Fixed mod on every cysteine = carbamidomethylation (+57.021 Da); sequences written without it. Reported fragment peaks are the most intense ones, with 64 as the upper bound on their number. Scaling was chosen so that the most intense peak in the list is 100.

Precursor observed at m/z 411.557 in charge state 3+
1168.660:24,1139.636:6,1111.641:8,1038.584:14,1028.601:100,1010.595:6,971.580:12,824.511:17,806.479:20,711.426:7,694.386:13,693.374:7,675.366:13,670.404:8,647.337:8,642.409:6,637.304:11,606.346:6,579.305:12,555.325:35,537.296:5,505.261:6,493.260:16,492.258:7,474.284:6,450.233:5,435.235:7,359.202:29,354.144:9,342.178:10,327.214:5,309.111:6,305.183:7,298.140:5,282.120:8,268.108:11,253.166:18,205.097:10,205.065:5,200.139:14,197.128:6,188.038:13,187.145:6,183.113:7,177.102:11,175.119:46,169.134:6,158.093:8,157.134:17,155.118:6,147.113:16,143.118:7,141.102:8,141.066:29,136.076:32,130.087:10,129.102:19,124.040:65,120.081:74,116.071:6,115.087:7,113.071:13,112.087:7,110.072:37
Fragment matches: 175.119: y1 +R, 359.202: y3 +PS, 555.325: y5 +PV, 711.426: y6 +R, 824.511: y7 +L, 971.580: y8 +F, 1028.601: y9 +G, 205.065: b2 +GM[Oxidation], 158.093: y1-17, 342.178: y3-17, 1010.595: y9-18, 1111.641: y10-64, 141.066: b2-64, 474.284: internal-GFLR, 112.087: immonium R-17, 120.081: immonium F
Plausible peptides:
1) GM[Oxidation]GFLRPVPSR (almost certain)
Molecular formula: C54H89N17O14S
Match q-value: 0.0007
Taxon: Spodoptera frugiperda
Residues the ladder does not order: G1-M2, P7-V8, P9-S10

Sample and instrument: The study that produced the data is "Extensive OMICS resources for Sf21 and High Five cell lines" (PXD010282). Species in the dataset: Spodoptera frugiperda and Trichoplusia ni. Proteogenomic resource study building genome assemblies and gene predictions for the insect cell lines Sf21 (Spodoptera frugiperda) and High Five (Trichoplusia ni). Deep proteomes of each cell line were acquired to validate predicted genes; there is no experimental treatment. Conditions of this sample: strain: Sf21; material: cells; extract: tryptic peptides, high pH reversed-phase prefractionated; method: MaxQuant Andromeda peak list, HCD FTMS. Protein cleavage by trypsin. Multiply charged fragments may be listed at their singly charged m/z, since the data were charge-deconvoluted.